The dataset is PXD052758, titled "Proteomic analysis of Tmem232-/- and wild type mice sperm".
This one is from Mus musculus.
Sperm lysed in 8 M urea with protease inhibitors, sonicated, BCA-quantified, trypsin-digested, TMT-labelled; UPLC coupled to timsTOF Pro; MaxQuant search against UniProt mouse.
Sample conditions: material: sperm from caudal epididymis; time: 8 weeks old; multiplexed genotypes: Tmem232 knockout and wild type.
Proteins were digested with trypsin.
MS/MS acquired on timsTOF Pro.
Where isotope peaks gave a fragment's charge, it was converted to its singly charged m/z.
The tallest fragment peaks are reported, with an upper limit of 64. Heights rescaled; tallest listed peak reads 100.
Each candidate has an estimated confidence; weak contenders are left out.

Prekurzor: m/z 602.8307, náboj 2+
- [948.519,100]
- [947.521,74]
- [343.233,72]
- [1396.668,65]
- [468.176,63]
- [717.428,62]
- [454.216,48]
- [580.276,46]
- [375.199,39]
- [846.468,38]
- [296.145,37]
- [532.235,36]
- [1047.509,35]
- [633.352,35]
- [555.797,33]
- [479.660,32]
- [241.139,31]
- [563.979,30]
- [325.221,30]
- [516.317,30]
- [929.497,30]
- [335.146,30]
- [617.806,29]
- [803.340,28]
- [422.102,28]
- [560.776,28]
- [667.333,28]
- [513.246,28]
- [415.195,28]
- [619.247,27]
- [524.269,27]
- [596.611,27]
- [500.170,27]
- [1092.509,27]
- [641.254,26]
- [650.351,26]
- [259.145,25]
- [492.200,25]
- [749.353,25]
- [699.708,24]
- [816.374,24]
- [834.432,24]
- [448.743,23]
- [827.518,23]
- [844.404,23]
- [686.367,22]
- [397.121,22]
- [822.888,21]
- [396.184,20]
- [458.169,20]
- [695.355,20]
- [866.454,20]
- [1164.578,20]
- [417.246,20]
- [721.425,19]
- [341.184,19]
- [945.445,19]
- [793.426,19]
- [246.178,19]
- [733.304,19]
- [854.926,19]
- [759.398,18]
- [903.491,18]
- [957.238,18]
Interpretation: GSITENFIPVK, confident
Modified residues: none
Formula: C55H89N13O17
Calculated mass: 1203.6499 Da
Precursor mass error: -2.6 ppm
Explained intensity: 20%
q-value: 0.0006
Source protein: Calcium-binding and spermatid-specific protein 1 (Cabs1, Q8C633)
Position in protein: 107-117
Species: Mus musculus
Measured neutral mass: 1203.647 Da
Order not fixed by the main ion series: G1-I3, N6-F7, V10-K11
Fragment annotation:
- [948.519,100] [unassigned]
- [947.521,74] [y8]
- [343.233,72] [y3]
- [1396.668,65] [unassigned]
- [468.176,63] [unassigned]
- [717.428,62] [y6]
- [454.216,48] [unassigned]
- [580.276,46] [unassigned]
- [375.199,39] [unassigned]
- [846.468,38] [y7]
- [296.145,37] [unassigned]
- [532.235,36] [unassigned]
- [1047.509,35] [unassigned]
- [633.352,35] [unassigned]
- [555.797,33] [unassigned]
- [479.660,32] [unassigned]
- [241.139,31] [unassigned]
- [563.979,30] [unassigned]
- [325.221,30] [y3-H2O]
- [516.317,30] [unassigned]
- [929.497,30] [y8-H2O]
- [335.146,30] [unassigned]
- [617.806,29] [unassigned]
- [803.340,28] [unassigned]
- [422.102,28] [unassigned]
- [560.776,28] [unassigned]
- [667.333,28] [unassigned]
- [513.246,28] [unassigned]
- [415.195,28] [unassigned]
- [619.247,27] [unassigned]
- [524.269,27] [unassigned]
- [596.611,27] [unassigned]
- [500.170,27] [unassigned]
- [1092.509,27] [unassigned]
- [641.254,26] [unassigned]
- [650.351,26] [unassigned]
- [259.145,25] [unassigned]
- [492.200,25] [unassigned]
- [749.353,25] [b7]
- [699.708,24] [unassigned]
- [816.374,24] [unassigned]
- [834.432,24] [unassigned]
- [448.743,23] [unassigned]
- [827.518,23] [unassigned]
- [844.404,23] [b8-H2O]
- [686.367,22] [unassigned]
- [397.121,22] [unassigned]
- [822.888,21] [unassigned]
- [396.184,20] [unassigned]
- [458.169,20] [unassigned]
- [695.355,20] [unassigned]
- [866.454,20] [unassigned]
- [1164.578,20] [unassigned]
- [417.246,20] [unassigned]
- [721.425,19] [unassigned]
- [341.184,19] [b4-H2O]
- [945.445,19] [unassigned]
- [793.426,19] [unassigned]
- [246.178,19] [y2]
- [733.304,19] [unassigned]
- [854.926,19] [unassigned]
- [759.398,18] [unassigned]
- [903.491,18] [unassigned]
- [957.238,18] [unassigned]